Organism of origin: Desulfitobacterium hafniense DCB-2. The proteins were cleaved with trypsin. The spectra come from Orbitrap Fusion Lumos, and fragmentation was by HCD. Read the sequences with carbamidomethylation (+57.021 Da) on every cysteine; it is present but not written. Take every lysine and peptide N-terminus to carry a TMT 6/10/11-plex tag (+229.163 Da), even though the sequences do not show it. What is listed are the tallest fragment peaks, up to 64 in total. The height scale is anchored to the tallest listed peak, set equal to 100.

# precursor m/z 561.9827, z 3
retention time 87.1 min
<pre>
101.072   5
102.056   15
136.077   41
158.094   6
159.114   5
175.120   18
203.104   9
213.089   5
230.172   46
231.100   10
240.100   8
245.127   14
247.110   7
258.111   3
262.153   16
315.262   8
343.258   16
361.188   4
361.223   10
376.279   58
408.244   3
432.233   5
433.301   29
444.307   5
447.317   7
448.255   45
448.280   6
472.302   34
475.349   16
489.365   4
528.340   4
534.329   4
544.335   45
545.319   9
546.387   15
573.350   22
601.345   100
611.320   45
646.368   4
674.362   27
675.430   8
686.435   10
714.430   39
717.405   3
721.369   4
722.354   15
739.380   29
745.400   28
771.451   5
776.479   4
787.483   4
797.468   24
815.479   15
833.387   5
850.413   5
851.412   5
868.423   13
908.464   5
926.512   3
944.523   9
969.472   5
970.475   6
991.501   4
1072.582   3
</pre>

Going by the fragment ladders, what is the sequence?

The precursor m/z of 561.9827 at charge 3+ translates to a neutral mass of 1682.926 Da.

y series from the C-terminal end, starting value H2O + H+ (19.018):
y1 376.279: +357.261 = K(+229.16)
y2 475.349: +99.070 = V
y3 546.387: +71.038 = A
y4 675.430: +129.043 = E
y5 776.479: +101.049 = T
From the last y ion to the whole peptide (MH+): 907.45 = residues left unassigned

b series, reading in from the N-terminus, initial value a proton (1.007):
b2 432.233: +431.226 = a gap consistent with A + M, or D + S, after taking off the terminal +229.16
b3 545.319: +113.086 = L/I
b4 674.362: +129.043 = E
b5 745.400: +71.038 = A
b6 908.464: +163.064 = Y

Result: [431.226]LEAYTEAVK, incomplete where a mass is shown. Each L may be isoleucine.

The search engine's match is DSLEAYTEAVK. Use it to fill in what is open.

431.226 Da is (+229.16)-DS, whose residues add up to 431.222.
Total: 1682.913 Da calculated, 1682.926 Da from the precursor.

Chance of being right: 0.99
Ions assigned:
102.06 → immonium E
136.08 → immonium Y
230.17 → tag ion
376.28 → y1
432.23 → b2
475.35 → y2
545.32 → b3
546.39 → y3
646.37 → a4
674.36 → b4
675.43 → y4
717.41 → a5
745.40 → b5
776.48 → y5
908.46 → b6
991.50 → b7-18